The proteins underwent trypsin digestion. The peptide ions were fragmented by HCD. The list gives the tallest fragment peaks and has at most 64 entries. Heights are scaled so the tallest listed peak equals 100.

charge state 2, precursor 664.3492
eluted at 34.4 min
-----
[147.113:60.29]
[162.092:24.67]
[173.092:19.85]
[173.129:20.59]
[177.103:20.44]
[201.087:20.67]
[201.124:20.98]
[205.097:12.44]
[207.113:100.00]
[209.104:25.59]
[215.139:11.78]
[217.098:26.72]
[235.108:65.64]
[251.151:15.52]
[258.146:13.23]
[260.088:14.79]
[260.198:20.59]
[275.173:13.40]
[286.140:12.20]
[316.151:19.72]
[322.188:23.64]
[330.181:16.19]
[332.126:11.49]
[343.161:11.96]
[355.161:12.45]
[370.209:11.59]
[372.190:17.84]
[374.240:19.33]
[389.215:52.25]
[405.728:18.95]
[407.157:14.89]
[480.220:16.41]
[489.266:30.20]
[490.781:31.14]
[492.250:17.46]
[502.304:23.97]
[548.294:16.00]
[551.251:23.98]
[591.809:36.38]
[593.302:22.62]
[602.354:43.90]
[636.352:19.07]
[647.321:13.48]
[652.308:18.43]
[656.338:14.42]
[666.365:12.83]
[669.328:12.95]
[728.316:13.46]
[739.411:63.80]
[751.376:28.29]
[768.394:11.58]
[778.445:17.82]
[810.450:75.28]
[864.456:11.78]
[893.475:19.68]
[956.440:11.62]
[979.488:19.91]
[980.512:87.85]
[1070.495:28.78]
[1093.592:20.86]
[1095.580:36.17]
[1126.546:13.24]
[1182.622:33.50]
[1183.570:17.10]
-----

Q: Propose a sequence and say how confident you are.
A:
  FSLSDLYINQK 99%

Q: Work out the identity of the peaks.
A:
  147.11 y1
  207.11 a2
  217.10 b2-H2O
  235.11 b2
  258.15 y2-NH3
  275.17 y2
  316.15 LSD internal
  330.18 b3-H2O
  372.19 y3-NH3
  389.22 y3
  502.30 y4
  778.45 y6
  893.48 y7
  980.51 y8
  1093.59 y9
Probably mixed in: AEFDIVNDFTR (2+), giving b2 201.09, y5 652.31, y6 751.38, y7 864.46, y8 979.49